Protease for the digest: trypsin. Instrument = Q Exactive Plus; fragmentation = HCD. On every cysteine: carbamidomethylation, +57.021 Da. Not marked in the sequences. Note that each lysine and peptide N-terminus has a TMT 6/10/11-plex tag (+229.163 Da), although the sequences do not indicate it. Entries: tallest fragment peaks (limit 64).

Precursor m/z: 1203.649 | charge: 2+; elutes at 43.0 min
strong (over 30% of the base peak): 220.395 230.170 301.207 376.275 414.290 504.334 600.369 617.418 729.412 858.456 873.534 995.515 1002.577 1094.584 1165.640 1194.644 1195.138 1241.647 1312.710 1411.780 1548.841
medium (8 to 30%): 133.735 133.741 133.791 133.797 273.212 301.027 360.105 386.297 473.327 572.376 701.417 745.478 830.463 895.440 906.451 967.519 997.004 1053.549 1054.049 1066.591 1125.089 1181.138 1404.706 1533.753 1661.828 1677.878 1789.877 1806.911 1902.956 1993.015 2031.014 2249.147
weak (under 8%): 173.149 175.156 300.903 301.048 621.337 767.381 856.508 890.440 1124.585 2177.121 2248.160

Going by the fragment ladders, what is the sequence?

The precursor ion (m/z 1203.649, charge 2+) has a neutral mass of 2405.283 Da.

y ladder, read from the C-terminal end, beginning with water plus a proton (19.018):
y1 376.275: +357.257 = K(+229.16)
y2 504.334: +128.059 = Q
y3 617.418: +113.084 = L/I
y4 745.478: +128.060 = Q
y5 873.534: +128.056 = Q
y6 1002.577: +129.043 = E
y7 1165.640: +163.063 = Y
y8 1312.710: +147.070 = F
y9 1411.780: +99.070 = V
y10 1548.841: +137.061 = H
y11 1677.878: +129.037 = E
y12 1806.911: +129.033 = E
Intact peptide (MH+) less the final y ion: 599.38 = residues not identified by this step

b-ion ladder, read starting at the N-terminus, from a single proton (1.007):
b1 301.207: +300.200 = A with the terminal +229.16
b2 414.290: +113.083 = L/I
b3 600.369: +186.079 = W
b4 729.412: +129.043 = E
b5 858.456: +129.044 = E
b6 995.515: +137.059 = H
b7 1094.584: +99.069 = V
b8 1241.647: +147.063 = F
b9 1404.706: +163.059 = Y
b10 1533.753: +129.047 = E
b11 1661.828: +128.075 = Q
b12 1789.877: +128.049 = Q
b13 1902.956: +113.079 = L/I
b14 2031.014: +128.058 = Q
Interval from the last b ion to the full peptide (MH+ less H2O): 357.27 = K(+229.16)

Peptide match ALWEEHVFYEQQLQK; calc. mass 2405.279 Da. The masses do not tell L from I, so that choice is not read from the ladders.

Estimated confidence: near certain
Peak assignments: y1 376.275, y2 504.334, y3 617.418, y4 745.478, y5 873.534, y6 1002.577, y7 1165.640, y8 1312.710, y9 1411.780, y10 1548.841, y11 1677.878, y12 1806.911, y13 1993.015, y13^2 997.004, y14^2 1053.549, b1 301.207, b2 414.290, b3 600.369, b4 729.412, b5 858.456, b6 995.515, b7 1094.584, b8 1241.647, b9 1404.706, b10 1533.753, b10^2 767.381, b11 1661.828, b12 1789.877, b12^2 895.440, b13 1902.956, b14 2031.014, y5-NH3 856.508, a1 273.212, a2 386.297, a3 572.376, a4 701.417, a5 830.463, a6 967.519, a7 1066.591, parent-H2O^2 1194.644, parent-NH3^2 1195.138, intact tag 230.170, y14^2 M+1 1054.049